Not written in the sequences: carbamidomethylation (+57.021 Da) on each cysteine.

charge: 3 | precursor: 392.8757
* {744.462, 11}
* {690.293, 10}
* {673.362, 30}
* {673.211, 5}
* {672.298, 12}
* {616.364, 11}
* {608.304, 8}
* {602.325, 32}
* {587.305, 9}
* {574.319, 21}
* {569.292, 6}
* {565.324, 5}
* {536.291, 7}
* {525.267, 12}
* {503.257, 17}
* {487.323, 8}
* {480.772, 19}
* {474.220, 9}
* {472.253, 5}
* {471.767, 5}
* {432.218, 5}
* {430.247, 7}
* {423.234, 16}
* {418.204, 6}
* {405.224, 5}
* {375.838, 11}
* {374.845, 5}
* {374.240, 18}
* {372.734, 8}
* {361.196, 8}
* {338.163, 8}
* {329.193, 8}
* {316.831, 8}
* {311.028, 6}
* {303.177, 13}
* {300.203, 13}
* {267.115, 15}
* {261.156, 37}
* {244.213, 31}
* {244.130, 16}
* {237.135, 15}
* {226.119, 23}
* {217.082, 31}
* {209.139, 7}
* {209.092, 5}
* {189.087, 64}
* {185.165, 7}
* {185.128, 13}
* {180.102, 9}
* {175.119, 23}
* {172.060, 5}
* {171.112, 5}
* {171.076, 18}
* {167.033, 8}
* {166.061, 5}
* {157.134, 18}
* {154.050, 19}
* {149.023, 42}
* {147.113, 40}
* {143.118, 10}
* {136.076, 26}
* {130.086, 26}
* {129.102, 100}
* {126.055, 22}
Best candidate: SETDKEIINK
How sure: 99%
Theoretical neutral mass: 1175.6034 Da
Error: +1.6 ppm
Intensity explained: 42%
Source protein: Thioredoxin (EHI_017000, C4MAK2)
Species: Entamoeba histolytica
Fragment matches: 129.102 -> y1-H2O, 130.086 -> y1-NH3, 147.113 -> y1, 189.087 -> a2, 217.082 -> b2, 244.130 -> y2-NH3, 261.156 -> y2, 372.734 -> y6++, 374.240 -> y3, 430.247 -> y7++, 471.767 -> y8-H2O++, 472.253 -> y8-NH3++, 474.220 -> int(ETDK), 480.772 -> y8++, 487.323 -> y4, 536.291 -> y9-H2O++, 616.364 -> y5, 690.293 -> b6, 744.462 -> y6
Probable co-eluting peptide: IAVAEQR/2 at m/z 393.73, with 175.119 -> y1, 185.128 -> b2, 303.177 -> y2, 432.218 -> y3, 503.257 -> y4, 602.325 -> y5, 673.362 -> y6

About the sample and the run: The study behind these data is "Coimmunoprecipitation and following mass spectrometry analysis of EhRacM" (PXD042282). Taxon: Entamoeba histolytica HM-1:IMSS. Experimental condition: strain: HM-1:IMSS; material: trophozoites; genotype: empty vector (pEhEx-HA mock); treatment: DSP crosslinking; medium: BIS medium; extract: anti-HA co-immunoprecipitation eluate. The protease here was trypsin. The peptides were measured on Orbitrap Fusion Lumos.